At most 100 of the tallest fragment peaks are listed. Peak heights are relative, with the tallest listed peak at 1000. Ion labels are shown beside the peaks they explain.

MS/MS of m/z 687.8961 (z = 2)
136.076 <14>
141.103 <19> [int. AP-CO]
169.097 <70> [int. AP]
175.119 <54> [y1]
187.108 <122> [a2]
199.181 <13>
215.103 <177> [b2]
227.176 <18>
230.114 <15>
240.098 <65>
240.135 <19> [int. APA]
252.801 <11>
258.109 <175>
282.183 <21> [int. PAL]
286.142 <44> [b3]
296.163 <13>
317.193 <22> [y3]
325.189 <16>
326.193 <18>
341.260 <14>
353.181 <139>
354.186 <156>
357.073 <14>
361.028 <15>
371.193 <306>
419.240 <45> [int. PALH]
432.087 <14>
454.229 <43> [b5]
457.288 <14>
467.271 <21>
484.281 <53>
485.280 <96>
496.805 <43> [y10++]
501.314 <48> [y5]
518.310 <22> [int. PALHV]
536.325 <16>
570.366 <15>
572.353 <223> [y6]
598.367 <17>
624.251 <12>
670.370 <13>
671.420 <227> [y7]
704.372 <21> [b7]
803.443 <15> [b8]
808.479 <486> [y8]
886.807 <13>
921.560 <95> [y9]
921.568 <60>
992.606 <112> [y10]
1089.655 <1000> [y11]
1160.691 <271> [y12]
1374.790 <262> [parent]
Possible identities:
1) DVAPALHVAALAAR, very high
Molecular formula: C61H103N19O17
Calculated monoisotopic mass: 1373.7779 Da
Mass error: -0.2 ppm
Bond coverage: 10 of 13
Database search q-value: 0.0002
Protein match: KAT8 regulatory NSL complex subunit 1 (LOC113505753, A0A7E5WU47)
Location: 454-467
Taxon: Trichoplusia ni
Order taken from the database: D1-V2, A10-L11

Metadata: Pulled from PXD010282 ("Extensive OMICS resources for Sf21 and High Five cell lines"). The study's record names Spodoptera frugiperda and Trichoplusia ni. Sample details: strain: High Five; material: cells; extract: tryptic peptides, high pH reversed-phase prefractionated; method: MaxQuant Andromeda peak list, HCD FTMS. Digestion: trypsin. Processing: isotope clusters collapsed and converted to charge 1; other peaks left as measured.